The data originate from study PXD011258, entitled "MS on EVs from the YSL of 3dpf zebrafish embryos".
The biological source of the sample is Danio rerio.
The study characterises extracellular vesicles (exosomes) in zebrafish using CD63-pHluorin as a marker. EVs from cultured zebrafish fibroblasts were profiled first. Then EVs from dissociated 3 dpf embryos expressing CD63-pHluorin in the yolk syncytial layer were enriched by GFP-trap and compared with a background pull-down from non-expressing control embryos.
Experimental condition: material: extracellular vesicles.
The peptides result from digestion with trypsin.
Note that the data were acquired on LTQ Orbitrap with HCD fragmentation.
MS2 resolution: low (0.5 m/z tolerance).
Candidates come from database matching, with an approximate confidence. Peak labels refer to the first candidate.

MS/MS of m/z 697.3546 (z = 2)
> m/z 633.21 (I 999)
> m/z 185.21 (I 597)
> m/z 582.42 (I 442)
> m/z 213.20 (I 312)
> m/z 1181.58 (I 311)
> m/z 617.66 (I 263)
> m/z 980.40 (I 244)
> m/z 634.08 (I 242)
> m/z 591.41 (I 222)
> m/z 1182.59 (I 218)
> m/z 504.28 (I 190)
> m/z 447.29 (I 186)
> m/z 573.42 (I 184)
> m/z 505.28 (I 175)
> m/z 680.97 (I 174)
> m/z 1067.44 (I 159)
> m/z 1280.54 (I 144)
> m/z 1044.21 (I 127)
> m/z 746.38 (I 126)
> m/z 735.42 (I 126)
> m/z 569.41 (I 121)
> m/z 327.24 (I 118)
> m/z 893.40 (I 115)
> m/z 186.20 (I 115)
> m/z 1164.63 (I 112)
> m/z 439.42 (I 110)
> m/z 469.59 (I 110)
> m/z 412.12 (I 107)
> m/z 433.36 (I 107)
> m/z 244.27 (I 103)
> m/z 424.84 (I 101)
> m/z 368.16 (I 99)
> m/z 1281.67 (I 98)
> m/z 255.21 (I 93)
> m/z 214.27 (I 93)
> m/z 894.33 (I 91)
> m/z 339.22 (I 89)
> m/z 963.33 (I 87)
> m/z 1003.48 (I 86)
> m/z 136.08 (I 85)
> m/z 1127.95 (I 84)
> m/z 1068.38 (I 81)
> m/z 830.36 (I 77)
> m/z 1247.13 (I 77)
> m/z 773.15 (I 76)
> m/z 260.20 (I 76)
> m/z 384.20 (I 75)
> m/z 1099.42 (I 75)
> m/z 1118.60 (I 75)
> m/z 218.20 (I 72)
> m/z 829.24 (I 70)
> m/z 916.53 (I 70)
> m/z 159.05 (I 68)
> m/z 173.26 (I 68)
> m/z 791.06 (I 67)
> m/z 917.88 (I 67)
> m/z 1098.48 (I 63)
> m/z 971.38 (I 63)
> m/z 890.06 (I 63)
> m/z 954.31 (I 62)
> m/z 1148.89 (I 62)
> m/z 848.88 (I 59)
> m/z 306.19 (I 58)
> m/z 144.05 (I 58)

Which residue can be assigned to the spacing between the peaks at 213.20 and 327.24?
For a gap of 114.04, the match is asparagine (N), with residue mass 114.04.

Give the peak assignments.
218.20,y2 +AK
433.36,y4 +QS
504.28,y5 +A
746.38,y7 +EL
893.40,y8 +M(ox)
447.29,y8^2
980.40,y9 +S
1067.44,y10 +S
1181.58,y11 +N
591.41,y11^2
1280.54,y12 +V
213.20,b2 +IV
327.24,b3 +N
582.42,y11-H2O^2
185.21,a2
1068.38,y10 13C
1182.59,y11 13C
1281.67,y12 13C

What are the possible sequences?
IVNSSM(ox)ELAQSAK, 99%

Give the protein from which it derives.
Transformation/transcription domain-associated protein (trrap, A0A0R4ITC5), residues 728 to 740.

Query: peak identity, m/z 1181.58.
Ion: y11. m/z: 1181.58. Corresponds to the last 11 residues (NSSMELAQSAK), charge 1+.